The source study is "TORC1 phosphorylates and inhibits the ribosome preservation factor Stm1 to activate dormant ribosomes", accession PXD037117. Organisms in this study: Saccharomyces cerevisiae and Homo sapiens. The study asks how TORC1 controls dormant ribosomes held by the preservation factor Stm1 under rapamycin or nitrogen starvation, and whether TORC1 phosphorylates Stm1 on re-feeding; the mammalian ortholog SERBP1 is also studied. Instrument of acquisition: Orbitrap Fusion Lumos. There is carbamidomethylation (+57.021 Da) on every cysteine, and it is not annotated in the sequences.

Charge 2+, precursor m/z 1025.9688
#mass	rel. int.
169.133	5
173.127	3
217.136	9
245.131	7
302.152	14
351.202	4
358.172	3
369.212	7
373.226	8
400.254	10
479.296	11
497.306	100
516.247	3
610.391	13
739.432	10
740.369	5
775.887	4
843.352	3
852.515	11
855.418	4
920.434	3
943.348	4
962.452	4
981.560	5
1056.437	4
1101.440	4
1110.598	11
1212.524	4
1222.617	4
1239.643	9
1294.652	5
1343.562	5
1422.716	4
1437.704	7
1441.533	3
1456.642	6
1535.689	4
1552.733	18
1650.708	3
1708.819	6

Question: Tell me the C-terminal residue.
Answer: K, that is, lysine.

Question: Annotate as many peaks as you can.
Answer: y(4) (400.25), y(5) +P (497.31), y(6) +L (610.39), y(7) +E (739.43), y(8) +I (852.52), y(9) +E (981.56), y(10) +E (1110.60), y(11) +E (1239.64), y(13) +S[Phospho]E (1535.69), y(14) +D (1650.71), b(2) +LM (245.13), b(3) +G (302.15), b(5) +VD (516.25), b(12) (1441.53), y(11)-NH3 (1222.62), y(13)-H3PO4 (1437.70), y(14)-H3PO4 (1552.73), y(16)-H3PO4 (1708.82), y(17)-H3PO4(2+) (920.43), b(8)-H3PO4 (843.35), b(10)-H3PO4 (1101.44), b(12)-H3PO4 (1343.56), b(13)-H3PO4 (1456.64), a(2) (217.14), int PPGV (351.20)

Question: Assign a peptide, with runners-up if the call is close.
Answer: LMGVDS[Phospho]EEEEIELPPGVK
P(correct): 99%
Other candidates: -

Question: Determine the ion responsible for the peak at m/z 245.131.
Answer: The signal at m/z 245.131 is annotated b(2): the first 2 residues (LM), charge 1+.

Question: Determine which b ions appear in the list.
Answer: b2, b3, b5 and b12.

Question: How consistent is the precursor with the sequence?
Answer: Against the calculated m/z of 1025.9682, the error is +0.6 ppm.

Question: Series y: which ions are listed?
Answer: y4, y5, y6, y7, y8, y9, y10, y11, y13 and y14.